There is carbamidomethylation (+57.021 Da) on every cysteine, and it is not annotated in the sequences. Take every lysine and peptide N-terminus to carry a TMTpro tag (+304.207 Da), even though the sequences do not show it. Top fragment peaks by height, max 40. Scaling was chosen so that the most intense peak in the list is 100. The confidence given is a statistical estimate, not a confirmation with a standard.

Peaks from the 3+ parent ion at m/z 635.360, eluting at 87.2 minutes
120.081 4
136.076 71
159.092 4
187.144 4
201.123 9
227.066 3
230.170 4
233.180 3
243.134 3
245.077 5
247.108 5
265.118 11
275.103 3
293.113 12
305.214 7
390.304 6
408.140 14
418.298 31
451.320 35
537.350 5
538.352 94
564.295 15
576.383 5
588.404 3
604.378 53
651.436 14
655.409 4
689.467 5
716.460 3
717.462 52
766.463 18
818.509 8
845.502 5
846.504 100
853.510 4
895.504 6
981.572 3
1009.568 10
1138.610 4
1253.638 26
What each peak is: Y immonium at 136.076; W immonium at 159.092; int(IS) at 201.123; int(ED-H2O) at 227.066; int(LE) at 243.134; int(ED) at 245.077; int(EY-CO) at 265.118; int(EY-H2O) at 275.103; int(EY) at 293.113; cleaved tag at 305.214; a1 at 390.304; int(YED) at 408.140; b1 at 418.298; y1 at 451.320; y2 at 538.352; a2 at 576.383; b2 at 604.378; y3 at 651.436; a3 at 689.467; b3 at 717.462; y4 at 766.463; a4 at 818.509; b4 at 846.504; y5 at 895.504; a5 at 981.572; b5 at 1009.568; b6 at 1138.610; b7 at 1253.638
Sequences that fit:
* LWLEYEDISK, probability 0.99
Intensity explained: 91%
Cleavages seen: 9 of 9
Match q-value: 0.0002
Measured neutral mass: 1903.058 Da

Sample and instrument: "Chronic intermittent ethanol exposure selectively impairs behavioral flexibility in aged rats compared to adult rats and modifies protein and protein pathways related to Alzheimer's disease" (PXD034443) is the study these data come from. The material is from Rattus norvegicus. Recorded for this sample: material: hippocampus; time: aged (70 weeks old at start); tmt mix: ethanol gavage and water gavage rats; fraction: 6. The proteins underwent trypsin digestion. Tandem mass spectra were obtained on Q Exactive HF.